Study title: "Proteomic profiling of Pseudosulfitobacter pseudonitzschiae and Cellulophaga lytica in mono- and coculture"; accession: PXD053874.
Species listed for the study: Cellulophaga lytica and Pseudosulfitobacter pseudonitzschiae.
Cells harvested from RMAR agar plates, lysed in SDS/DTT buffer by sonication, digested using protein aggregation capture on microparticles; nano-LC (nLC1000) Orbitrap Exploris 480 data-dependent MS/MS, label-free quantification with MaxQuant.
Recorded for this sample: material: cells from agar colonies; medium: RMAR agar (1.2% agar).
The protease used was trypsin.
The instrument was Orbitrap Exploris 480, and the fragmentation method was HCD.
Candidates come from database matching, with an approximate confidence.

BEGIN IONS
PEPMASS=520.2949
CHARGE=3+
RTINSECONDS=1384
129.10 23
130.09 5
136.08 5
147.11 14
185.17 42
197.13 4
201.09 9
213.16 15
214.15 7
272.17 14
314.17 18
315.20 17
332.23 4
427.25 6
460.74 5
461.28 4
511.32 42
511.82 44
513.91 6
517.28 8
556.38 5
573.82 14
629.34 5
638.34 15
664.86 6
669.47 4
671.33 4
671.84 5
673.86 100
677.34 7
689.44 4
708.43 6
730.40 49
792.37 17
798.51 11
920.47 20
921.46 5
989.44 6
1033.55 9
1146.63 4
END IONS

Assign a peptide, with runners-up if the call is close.
VLAELLKDSEEGKK (prob. 99%)

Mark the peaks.
- 129.10: y1-18
- 130.09: y1-17
- 147.11: y1
- 185.17: a2
- 201.09: internal-AE
- 213.16: b2
- 314.17: internal-LAE
- 315.20: y3-17
- 332.23: y3
- 427.25: internal-LAEL
- 460.74: y8(2+)
- 517.28: y9(2+)
- 573.82: y10(2+)
- 629.34: y11-18(2+)
- 638.34: y11(2+)
- 664.86: y12-18(2+)
- 673.86: y12(2+)
- 677.34: y6
- 730.40: y13(2+)
- 792.37: y7
- 920.47: y8
- 1033.55: y9
- 1146.63: y10

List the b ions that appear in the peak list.
b2.

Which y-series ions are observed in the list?
y1, y3, y6, y7, y8, y9, y10, y11, y12 and y13.

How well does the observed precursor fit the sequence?
Compared with the calculated m/z (520.2944), the error amounts to +0.9 ppm.

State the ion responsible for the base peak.
m/z 673.86 is identified as y12(2+), representing the last 12 residues (AELLKDSEEGKK), charge 2+.